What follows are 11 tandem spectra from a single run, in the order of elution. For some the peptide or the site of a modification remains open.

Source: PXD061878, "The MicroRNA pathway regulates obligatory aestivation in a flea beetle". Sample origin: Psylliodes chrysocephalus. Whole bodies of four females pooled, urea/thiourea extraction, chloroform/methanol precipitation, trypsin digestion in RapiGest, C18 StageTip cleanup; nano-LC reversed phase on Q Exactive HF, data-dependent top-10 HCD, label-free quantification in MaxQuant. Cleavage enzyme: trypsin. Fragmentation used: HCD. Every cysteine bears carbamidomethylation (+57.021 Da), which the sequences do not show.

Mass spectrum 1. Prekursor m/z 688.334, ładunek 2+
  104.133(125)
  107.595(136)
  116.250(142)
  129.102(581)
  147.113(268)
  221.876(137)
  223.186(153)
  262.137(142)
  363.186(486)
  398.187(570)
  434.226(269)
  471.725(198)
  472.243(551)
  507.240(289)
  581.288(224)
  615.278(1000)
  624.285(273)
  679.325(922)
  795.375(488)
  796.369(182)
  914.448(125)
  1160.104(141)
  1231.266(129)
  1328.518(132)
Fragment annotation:
| m/z | ion |
|---|---|
| 129.102 | y1-H2O |
| 147.113 | y1 |
| 262.137 | y2 |
| 363.186 | y3 |
| 398.187 | b7++ |
| 434.226 | y4 |
| 471.725 | b8++ |
| 472.243 | b4 |
| 507.240 | b9++ |
| 581.288 | y5 |
| 615.278 | b11++ |
| 679.325 | precursor-H2O++ |
| 795.375 | b7 |
Matches:
#1 RLSDEGHFATDK | highly likely
PTMs: none | Intensity explained: 78% | Bonds covered: 6 of 11 | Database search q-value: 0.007 | From protein: Spectrin beta chain (PSYICH_LOCUS1264, A0A9P0CIG6) | Residues: 1233-1244 | Organism: Psylliodes chrysocephalus | Neutral mass: 1374.653 Da

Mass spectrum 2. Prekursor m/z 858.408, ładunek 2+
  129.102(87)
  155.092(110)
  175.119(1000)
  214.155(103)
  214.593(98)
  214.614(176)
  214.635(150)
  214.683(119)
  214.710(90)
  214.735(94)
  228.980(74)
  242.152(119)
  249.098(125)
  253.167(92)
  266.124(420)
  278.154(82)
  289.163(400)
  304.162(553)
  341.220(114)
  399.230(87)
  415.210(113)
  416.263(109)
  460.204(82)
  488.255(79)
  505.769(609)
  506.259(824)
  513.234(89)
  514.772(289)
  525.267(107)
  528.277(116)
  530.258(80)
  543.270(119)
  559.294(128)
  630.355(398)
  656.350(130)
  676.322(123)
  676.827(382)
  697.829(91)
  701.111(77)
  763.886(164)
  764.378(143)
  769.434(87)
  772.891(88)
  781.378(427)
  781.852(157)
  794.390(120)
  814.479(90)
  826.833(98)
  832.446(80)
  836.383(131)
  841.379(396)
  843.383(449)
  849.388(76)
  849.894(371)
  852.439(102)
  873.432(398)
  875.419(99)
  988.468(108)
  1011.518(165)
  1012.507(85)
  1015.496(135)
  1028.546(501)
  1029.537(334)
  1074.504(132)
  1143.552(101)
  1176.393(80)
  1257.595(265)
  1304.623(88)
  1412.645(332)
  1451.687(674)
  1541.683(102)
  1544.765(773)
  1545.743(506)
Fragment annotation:
| m/z | ion |
|---|---|
| 175.119 | y1 |
| 253.167 | b2-NH3 |
| 304.162 | y2 |
| 399.230 | b3 |
| 513.234 | y4-NH3 |
| 528.277 | b4 |
| 530.258 | y4 |
| 697.829 | b12-H2O++ |
| 843.383 | b7 |
| 849.894 | precursor-NH3++ |
| 873.432 | y7 |
| 988.468 | y8 |
| 1412.645 | b12 |
| 1541.683 | b13 |
Matches:
#1 LREEAEDEITPEER | more likely than not
Neutral mass: 1714.801 Da
Probable second peptide in the scan: HQGHNQYAVNYMVR [z=2] - b2 266.124, b4 460.204, y7 852.439, y8 1015.496, y12 1451.687

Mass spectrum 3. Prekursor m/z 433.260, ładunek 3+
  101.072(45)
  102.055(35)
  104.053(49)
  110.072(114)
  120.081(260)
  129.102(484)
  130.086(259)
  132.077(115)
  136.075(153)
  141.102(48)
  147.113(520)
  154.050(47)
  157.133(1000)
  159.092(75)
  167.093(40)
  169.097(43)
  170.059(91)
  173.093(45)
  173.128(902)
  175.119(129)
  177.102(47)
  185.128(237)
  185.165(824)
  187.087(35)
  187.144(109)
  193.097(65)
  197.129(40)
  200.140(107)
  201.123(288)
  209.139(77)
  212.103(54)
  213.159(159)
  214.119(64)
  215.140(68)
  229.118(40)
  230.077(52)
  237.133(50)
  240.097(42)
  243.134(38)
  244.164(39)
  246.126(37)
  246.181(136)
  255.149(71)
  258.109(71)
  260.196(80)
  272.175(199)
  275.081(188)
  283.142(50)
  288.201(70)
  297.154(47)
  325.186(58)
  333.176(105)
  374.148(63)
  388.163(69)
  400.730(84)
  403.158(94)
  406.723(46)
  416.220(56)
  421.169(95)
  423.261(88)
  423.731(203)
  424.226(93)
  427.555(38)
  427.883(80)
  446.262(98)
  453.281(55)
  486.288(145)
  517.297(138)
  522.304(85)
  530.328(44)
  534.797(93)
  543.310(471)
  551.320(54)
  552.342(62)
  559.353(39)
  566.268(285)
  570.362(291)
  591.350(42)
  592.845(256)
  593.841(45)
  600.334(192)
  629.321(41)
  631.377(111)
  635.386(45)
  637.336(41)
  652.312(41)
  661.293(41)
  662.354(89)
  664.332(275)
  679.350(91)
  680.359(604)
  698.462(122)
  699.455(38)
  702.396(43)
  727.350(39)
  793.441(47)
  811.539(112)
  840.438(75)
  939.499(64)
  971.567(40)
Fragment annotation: -
Matches: unassigned
Neutral mass: 1296.758 Da

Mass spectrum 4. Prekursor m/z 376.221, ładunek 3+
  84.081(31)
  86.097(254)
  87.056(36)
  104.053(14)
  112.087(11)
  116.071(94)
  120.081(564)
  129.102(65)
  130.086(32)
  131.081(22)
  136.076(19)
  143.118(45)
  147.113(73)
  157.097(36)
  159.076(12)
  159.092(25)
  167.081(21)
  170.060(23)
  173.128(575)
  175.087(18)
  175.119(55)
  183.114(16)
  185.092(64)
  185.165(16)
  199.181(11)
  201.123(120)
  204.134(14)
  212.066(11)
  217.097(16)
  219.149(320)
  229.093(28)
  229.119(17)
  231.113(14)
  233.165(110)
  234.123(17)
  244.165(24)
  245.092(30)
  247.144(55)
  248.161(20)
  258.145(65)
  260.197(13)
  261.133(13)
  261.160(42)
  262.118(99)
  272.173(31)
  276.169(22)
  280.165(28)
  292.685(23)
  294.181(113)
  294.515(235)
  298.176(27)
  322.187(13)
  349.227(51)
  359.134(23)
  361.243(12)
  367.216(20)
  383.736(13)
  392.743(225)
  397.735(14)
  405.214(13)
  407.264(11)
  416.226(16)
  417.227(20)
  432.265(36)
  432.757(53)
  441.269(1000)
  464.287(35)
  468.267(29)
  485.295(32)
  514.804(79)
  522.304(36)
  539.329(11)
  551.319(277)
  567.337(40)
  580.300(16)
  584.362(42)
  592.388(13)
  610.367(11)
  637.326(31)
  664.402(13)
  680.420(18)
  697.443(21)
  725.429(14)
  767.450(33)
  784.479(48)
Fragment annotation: -
Matches: unidentified
Neutral mass: 1125.641 Da

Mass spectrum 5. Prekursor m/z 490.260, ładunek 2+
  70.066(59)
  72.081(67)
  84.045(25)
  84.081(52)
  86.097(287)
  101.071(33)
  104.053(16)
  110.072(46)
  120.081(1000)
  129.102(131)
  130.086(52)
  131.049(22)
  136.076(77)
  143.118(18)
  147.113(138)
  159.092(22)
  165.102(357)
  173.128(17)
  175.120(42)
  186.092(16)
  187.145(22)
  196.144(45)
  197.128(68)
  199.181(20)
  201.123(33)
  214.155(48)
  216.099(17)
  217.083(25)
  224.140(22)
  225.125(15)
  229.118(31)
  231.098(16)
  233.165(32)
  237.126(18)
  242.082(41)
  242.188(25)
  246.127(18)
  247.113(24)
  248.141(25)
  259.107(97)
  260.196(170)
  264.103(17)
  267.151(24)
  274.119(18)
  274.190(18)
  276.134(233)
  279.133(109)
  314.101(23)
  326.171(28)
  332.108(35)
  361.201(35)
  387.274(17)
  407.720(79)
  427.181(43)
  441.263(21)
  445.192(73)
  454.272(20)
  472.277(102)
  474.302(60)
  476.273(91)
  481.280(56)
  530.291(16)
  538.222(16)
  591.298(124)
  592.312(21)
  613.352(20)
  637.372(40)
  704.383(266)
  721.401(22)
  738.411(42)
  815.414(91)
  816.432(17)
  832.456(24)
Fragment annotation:
| m/z | ion |
|---|---|
| 84.045 | Imm-E-H2O |
| 84.081 | Imm-K-NH3 |
| 86.097 | Imm-L/I |
| 101.071 | Imm-Q |
| 120.081 | Imm-F |
| 129.102 | y1-H2O |
| 130.086 | y1-NH3 |
| 147.113 | y1 |
| 201.123 | internal-ID-CO |
| 217.083 | internal-SE |
| 229.118 | internal-ID |
| 242.188 | y2-H2O |
| 248.141 | a2 |
| 259.107 | b2-NH3 |
| 260.196 | y2 |
| 276.134 | b2 |
| 314.101 | internal-DSE-H2O |
| 332.108 | internal-DSE |
| 407.720 | y7-H2O++ |
| 445.192 | internal-IDSE |
| 476.273 | y4 |
| 591.298 | y5 |
| 704.383 | y6 |
| 815.414 | y7-NH3 |
Matches:
#1 FQIDSEIK | highly likely
PTMs: none | Intensity explained: 62% | Bonds covered: 5 of 7 | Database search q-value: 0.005 | From protein: Serpin domain-containing protein (PSYICH_LOCUS9329, A0A9P0GCA1) | Residues: 289-296 | Organism: Psylliodes chrysocephalus | Neutral mass: 978.505 Da

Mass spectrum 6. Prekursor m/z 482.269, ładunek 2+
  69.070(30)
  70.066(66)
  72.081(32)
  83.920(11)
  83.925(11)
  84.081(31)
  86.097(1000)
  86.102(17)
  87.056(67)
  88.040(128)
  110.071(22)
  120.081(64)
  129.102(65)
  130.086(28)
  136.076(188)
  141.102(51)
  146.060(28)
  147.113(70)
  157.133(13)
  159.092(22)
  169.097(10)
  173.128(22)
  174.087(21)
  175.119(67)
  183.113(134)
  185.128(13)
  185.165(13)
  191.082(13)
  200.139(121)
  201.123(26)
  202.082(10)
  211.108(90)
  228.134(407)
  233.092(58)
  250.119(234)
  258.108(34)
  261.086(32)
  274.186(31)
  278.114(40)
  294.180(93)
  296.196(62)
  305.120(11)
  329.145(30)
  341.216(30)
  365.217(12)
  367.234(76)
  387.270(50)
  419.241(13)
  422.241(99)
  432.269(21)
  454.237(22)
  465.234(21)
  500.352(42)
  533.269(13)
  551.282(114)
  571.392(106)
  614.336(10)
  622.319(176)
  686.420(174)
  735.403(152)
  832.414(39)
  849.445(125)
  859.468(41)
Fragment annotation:
| m/z | ion |
|---|---|
| 84.081 | Imm-K-NH3 |
| 86.097 | Imm-L/I |
| 87.056 | Imm-N |
| 120.081 | Imm-F |
| 129.102 | y1-H2O |
| 130.086 | y1-NH3 |
| 147.113 | y1 |
| 157.133 | internal-LA-CO |
| 185.128 | internal-LA |
| 200.139 | a2 |
| 211.108 | b2-NH3 |
| 228.134 | b2 |
| 258.108 | internal-AEG |
| 294.180 | y2 |
| 329.145 | internal-AEGA |
| 341.216 | b3 |
| 365.217 | y3 |
| 422.241 | y4 |
| 533.269 | y5-H2O |
| 551.282 | y5 |
| 622.319 | y6 |
| 735.403 | y7 |
| 832.414 | y8-NH3 |
| 849.445 | y8 |
Matches:
#1 INLAEGAFK with an M+1 precursor | highly likely
PTMs: none | Intensity explained: 59% | Bonds covered: 8 of 8 | Neutral mass: 962.523 Da (M+1 peak)

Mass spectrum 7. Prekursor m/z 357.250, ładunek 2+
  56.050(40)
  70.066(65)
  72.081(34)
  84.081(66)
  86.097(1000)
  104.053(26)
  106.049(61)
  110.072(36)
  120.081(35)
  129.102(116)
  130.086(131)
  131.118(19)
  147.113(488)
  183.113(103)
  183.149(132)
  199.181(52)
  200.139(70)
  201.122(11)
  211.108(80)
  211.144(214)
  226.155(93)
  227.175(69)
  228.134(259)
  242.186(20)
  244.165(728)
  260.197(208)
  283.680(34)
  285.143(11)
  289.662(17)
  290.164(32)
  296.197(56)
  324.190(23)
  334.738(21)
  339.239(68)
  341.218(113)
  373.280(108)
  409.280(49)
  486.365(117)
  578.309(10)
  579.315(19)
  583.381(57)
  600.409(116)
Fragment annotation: -
Matches: no peptide assigned
Neutral mass: 712.485 Da

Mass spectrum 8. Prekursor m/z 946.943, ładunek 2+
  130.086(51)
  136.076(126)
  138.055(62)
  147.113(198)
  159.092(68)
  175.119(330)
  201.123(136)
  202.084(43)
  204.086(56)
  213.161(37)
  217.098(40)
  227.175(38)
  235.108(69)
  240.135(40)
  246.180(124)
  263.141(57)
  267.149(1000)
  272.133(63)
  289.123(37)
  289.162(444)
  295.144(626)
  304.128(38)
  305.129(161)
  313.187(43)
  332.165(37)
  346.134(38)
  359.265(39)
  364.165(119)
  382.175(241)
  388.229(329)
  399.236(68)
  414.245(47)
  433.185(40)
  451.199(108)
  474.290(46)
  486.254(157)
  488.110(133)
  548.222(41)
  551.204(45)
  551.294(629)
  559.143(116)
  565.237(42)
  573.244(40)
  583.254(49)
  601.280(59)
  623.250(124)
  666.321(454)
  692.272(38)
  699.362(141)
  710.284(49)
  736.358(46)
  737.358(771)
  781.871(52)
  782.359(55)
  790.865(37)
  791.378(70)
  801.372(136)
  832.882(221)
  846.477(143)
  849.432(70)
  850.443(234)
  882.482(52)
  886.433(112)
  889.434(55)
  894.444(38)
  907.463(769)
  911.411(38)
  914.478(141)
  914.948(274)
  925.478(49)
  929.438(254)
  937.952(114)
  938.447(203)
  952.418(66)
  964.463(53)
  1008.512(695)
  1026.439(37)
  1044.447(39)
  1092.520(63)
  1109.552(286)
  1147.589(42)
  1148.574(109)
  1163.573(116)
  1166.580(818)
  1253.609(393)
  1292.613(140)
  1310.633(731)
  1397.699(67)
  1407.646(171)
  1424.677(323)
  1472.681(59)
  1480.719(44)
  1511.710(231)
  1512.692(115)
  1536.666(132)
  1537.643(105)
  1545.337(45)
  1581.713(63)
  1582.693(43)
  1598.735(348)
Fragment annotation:
| m/z | ion |
|---|---|
| 136.076 | Imm-Y |
| 175.119 | y1 |
| 202.084 | internal-SN |
| 217.098 | internal-FS-H2O |
| 235.108 | internal-FS |
| 263.141 | internal-YV |
| 267.149 | a2 |
| 272.133 | y2-NH3 |
| 289.162 | y2 |
| 295.144 | b2 |
| 346.134 | internal-SSNG |
| 364.165 | b3-H2O |
| 382.175 | b3 |
| 388.229 | y3 |
| 451.199 | b4-H2O |
| 551.294 | y4 |
| 565.237 | b5-H2O |
| 583.254 | b5 |
| 623.250 | b6-NH3 |
| 666.321 | y5 |
| 710.284 | b7-NH3 |
| 737.358 | y6 |
| 790.865 | y16-H2O++ |
| 850.443 | y7 |
| 907.463 | y8 |
| 1008.512 | y9 |
| 1109.552 | y10 |
| 1148.574 | y11-H2O |
| 1166.580 | y11 |
| 1253.609 | y12 |
| 1292.613 | y13-H2O |
| 1310.633 | y13 |
| 1407.646 | y14-NH3 |
| 1424.677 | y14 |
| 1511.710 | y15 |
| 1581.713 | y16-NH3 |
| 1598.735 | y16 |
Matches:
#1 FFSSNGSGTTGLADYVNR | almost certain
PTMs: none | Intensity explained: 68% | Bonds covered: 16 of 17 | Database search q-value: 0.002 | From protein: Heat shock protein 83 (PSYICH_LOCUS3744, A0A9P0CMD7) | Residues: 509-526 | Organism: Psylliodes chrysocephalus | Neutral mass: 1891.871 Da

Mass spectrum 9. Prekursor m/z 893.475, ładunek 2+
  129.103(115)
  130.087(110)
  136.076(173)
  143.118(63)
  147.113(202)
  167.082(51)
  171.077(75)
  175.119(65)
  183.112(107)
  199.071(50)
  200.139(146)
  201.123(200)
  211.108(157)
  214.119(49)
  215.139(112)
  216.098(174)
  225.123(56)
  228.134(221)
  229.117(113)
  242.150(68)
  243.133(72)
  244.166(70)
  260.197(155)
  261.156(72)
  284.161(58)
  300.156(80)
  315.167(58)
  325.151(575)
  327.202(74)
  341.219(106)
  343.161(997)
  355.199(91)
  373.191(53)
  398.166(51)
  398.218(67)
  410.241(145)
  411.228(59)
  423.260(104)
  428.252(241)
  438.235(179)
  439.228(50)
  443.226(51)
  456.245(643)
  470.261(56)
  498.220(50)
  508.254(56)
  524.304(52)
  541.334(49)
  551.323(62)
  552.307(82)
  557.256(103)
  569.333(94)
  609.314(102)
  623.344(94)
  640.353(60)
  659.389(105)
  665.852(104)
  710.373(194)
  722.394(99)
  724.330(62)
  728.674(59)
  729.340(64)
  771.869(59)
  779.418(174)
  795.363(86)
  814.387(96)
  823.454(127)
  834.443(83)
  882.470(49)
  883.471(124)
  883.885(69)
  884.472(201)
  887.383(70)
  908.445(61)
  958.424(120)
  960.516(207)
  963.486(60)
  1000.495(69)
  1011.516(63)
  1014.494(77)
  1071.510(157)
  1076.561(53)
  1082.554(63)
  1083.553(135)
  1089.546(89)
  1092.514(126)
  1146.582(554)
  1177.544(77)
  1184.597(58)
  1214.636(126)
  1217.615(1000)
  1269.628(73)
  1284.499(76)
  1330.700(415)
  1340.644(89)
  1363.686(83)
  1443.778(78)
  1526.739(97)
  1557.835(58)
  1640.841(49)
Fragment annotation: -
Matches: no peptide assigned
Neutral mass: 1784.935 Da

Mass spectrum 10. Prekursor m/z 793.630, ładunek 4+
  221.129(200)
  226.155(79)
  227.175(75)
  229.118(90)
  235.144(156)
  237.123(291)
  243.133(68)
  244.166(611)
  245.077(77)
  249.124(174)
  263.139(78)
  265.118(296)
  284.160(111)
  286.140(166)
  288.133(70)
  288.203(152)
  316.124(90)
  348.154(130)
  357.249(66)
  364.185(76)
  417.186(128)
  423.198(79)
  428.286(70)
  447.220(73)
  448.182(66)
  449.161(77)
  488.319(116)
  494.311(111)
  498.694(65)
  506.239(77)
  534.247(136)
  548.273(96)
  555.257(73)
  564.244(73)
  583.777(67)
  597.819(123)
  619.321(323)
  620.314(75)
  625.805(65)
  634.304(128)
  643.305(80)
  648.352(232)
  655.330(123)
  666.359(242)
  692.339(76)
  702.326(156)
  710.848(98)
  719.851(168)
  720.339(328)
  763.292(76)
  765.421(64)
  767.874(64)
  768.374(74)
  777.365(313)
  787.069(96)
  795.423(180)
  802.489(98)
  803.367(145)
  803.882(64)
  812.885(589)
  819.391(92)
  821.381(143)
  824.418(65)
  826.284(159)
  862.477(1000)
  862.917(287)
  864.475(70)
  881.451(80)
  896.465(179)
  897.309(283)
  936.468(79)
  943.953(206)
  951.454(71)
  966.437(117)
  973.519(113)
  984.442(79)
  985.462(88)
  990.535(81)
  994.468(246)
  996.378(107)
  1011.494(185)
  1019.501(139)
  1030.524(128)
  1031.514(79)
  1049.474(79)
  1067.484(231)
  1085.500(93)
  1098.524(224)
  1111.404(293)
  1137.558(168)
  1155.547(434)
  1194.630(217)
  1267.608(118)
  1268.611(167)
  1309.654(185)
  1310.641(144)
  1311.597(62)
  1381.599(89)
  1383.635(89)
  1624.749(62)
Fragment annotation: -
Matches: no reliable match
Neutral mass: 3170.491 Da

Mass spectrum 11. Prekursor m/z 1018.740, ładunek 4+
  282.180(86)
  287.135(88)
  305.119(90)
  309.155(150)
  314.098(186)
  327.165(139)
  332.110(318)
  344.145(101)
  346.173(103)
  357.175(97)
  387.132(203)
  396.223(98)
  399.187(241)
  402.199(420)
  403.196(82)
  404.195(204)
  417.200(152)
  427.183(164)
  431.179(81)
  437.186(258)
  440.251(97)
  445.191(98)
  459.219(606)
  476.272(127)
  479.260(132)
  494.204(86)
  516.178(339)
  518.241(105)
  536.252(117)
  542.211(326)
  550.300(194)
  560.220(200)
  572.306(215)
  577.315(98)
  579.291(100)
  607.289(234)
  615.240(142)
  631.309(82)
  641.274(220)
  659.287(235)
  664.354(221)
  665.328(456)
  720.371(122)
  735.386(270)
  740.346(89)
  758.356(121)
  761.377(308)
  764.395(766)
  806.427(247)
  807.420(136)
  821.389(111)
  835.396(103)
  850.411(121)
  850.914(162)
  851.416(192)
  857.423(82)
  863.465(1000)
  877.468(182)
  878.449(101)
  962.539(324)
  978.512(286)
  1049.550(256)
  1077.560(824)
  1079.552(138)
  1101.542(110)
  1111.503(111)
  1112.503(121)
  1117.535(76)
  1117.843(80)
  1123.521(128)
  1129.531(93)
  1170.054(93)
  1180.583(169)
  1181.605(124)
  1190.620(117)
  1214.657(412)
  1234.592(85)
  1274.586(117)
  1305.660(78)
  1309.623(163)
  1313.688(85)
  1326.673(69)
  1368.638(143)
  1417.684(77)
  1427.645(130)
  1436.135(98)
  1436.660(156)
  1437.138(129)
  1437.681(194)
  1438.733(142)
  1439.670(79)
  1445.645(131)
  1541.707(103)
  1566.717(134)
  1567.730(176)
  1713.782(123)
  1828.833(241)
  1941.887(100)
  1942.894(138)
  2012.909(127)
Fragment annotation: -
Matches: no confident match
Neutral mass: 4070.931 Da